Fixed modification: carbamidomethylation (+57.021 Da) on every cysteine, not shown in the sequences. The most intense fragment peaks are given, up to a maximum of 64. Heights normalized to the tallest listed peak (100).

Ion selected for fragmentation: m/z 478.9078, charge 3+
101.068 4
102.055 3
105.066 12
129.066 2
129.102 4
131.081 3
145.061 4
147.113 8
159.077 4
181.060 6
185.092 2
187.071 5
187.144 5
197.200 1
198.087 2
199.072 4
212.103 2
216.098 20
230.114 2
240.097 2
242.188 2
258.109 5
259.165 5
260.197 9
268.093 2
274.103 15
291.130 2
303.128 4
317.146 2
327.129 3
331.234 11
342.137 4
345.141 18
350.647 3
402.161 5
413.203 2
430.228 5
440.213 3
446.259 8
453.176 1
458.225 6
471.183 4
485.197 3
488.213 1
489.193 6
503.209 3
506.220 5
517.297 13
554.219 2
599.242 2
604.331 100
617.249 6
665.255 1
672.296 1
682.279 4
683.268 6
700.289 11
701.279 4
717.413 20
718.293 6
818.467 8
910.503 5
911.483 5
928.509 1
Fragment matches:
| m/z | ion |
|---|---|
| 147.113 | y1+ |
| 260.197 | y2+ |
| 331.234 | y3+ |
| 446.259 | y4+ |
| 517.297 | y5+ |
| 604.331 | y6+ |
| 717.413 | y7+ |
| 818.467 | y8+ |
| 216.098 | b2+ |
| 303.128 | b3+ |
| 489.193 | b5+ |
| 617.249 | b6+ |
| 718.293 | b7+ |
| 129.102 | y1-H2O+ |
| 242.188 | y2-H2O+ |
| 928.509 | y9-H2O+ |
| 198.087 | b2-H2O+ |
| 199.072 | b2-NH3+ |
| 342.137 | b4-H2O+ |
| 471.183 | b5-H2O+ |
| 599.242 | b6-H2O+ |
| 700.289 | b7-H2O+ |
| 701.279 | b7-NH3+ |
| 131.081 | int(SA-CO) |
| 145.061 | int(SG) |
| 159.077 | int(SA) |
| 187.071 | int(GE) |
| 212.103 | int(QT-H2O) |
| 230.114 | int(QT) |
| 240.097 | int(EQ-H2O) |
| 258.109 | int(EQ) |
| 274.103 | int(SGE) |
| 345.141 | int(SADA) |
| 402.161 | int(QSGE) |
| 430.228 | int(QTIS) |
| 102.055 | imm. E |
Top hit: SQSGEQTISADALK
Certainty: high, 99%
Other possibilities: n/a
PTMs: none | Calculated monoisotopic mass: 1433.6998 Da | Explained intensity: 77% | Bonds covered: 11 of 13 | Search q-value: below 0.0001 | Protein: Iron-sulfur cluster biogenesis chaperone, mitochondrial (SMACR_03781, A0A8S8ZHR6) | Residues: 617-630 | Protein's organism: Sordaria macrospora | Neutral mass: 1433.702 Da

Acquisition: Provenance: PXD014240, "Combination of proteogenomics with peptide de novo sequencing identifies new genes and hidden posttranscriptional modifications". Sample organism: Sordaria macrospora. Conditions of this sample: strain: R19027 (wild type); genotype: wild type; genome: PRJNA391581; material: mycelium; time: 7 days; medium: BMM liquid medium; method: trypsin digestion, pH 8. Digestion of the proteins employed trypsin.